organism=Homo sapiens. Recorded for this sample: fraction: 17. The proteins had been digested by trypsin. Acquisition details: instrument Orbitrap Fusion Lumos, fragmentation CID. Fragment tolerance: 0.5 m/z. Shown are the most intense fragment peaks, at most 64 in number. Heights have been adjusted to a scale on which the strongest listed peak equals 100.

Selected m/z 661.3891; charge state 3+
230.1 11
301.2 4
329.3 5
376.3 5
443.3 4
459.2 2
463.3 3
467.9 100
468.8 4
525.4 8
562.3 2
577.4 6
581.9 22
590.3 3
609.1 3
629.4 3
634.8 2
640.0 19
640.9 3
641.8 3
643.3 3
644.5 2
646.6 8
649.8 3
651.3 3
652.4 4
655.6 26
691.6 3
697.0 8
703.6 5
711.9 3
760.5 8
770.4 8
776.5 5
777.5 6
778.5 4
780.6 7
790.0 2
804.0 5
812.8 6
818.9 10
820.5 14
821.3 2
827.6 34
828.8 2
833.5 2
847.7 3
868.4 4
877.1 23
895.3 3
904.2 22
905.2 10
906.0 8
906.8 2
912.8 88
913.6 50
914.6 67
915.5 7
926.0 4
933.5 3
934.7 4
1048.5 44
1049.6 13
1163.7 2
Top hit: (tmt)-VNFTEIDK(tmt)NSK(tmt), probability 99%
Molecular formula: C80[13C]12H151N18[15N]3O26
Calculated mass: 1981.1453 Da
Share of listed intensity explained: 32%
From protein: ATPase family gene 2 protein homolog A (AFG2A, Q8NB90)
Position in protein: 332-342
Neutral mass: 1981.145 Da
Order not shown by the fragments: none
Fragment annotation:
230.1 11 ?
301.2 4 a1
329.3 5 b1
376.3 5 y1
443.3 4 b2
459.2 2 ?
463.3 3 y2
467.9 100 ?
468.8 4 ?
525.4 8 ?
562.3 2 a3
577.4 6 y3
581.9 22 y6^2
590.3 3 b3
609.1 3 ?
629.4 3 ?
634.8 2 ?
640.0 19 ?
640.9 3 ?
641.8 3 ?
643.3 3 ?
644.5 2 ?
646.6 8 y7^2
649.8 3 ?
651.3 3 ?
652.4 4 ?
655.6 26 p-H2O^3
691.6 3 b4
697.0 8 y8^2
703.6 5 b8^2
711.9 3 ?
760.5 8 b9^2
770.4 8 y9^2
776.5 5 ?
777.5 6 ?
778.5 4 ?
780.6 7 ?
790.0 2 ?
804.0 5 b10^2
812.8 6 ?
818.9 10 y10-H2O^2 or y10-NH3^2
820.5 14 b5
821.3 2 b5 iso1
827.6 34 y10^2
828.8 2 ?
833.5 2 ?
847.7 3 ?
868.4 4 ?
877.1 23 ?
895.3 3 ?
904.2 22 ?
905.2 10 ?
906.0 8 ?
906.8 2 ?
912.8 88 ?
913.6 50 ?
914.6 67 ?
915.5 7 ?
926.0 4 ?
933.5 3 b6
934.7 4 y4
1048.5 44 b7
1049.6 13 ?
1163.7 2 ?